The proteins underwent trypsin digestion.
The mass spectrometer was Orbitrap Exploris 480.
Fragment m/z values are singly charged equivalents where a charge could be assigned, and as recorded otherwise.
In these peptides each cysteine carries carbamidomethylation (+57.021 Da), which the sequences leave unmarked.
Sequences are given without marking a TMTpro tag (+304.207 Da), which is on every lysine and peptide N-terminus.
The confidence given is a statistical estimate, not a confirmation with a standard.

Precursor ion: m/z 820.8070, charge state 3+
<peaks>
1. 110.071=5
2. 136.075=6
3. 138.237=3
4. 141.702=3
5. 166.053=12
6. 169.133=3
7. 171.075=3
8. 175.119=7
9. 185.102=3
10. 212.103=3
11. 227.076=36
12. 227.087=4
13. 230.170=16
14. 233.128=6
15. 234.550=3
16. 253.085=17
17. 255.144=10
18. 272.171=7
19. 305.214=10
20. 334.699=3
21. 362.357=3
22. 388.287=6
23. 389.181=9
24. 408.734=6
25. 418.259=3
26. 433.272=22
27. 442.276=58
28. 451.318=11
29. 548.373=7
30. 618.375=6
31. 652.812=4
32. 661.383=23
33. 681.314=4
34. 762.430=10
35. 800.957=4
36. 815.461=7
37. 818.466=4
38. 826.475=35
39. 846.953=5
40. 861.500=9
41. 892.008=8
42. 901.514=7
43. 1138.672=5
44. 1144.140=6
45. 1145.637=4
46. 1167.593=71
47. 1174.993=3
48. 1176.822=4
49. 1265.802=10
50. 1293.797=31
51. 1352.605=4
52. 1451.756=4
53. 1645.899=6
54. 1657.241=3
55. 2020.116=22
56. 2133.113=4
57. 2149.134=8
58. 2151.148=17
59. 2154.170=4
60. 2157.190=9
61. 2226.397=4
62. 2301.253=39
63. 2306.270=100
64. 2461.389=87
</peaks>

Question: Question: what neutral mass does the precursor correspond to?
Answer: The m/z less the proton mass (1.00728), all multiplied by 3, is 2459.399 Da.

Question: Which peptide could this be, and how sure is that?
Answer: QLDTVKPEDLGVDVAPR
Reliability: secure, 99%
Other possibilities: none in contention

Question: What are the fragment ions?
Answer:
m/z 175.12: y1
m/z 272.17: y2
m/z 442.28: y4
m/z 826.48: y8
m/z 1167.59: y11
m/z 433.27: b1
m/z 661.38: b3
m/z 762.43: b4
m/z 861.50: b5
m/z 1293.80: b6
m/z 255.14: y2-NH3
m/z 1265.80: a6
m/z 305.21: cleaved tag

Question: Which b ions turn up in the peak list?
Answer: b1, b3, b4, b5 and b6.

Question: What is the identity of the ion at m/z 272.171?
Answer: m/z 272.171 is assigned as y2, that is, the last 2 residues (PR), charge 1+.

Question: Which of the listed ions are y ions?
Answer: y1, y2, y4, y8 and y11.

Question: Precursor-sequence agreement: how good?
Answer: Theoretical m/z = 820.8033, thus error = +4.5 ppm.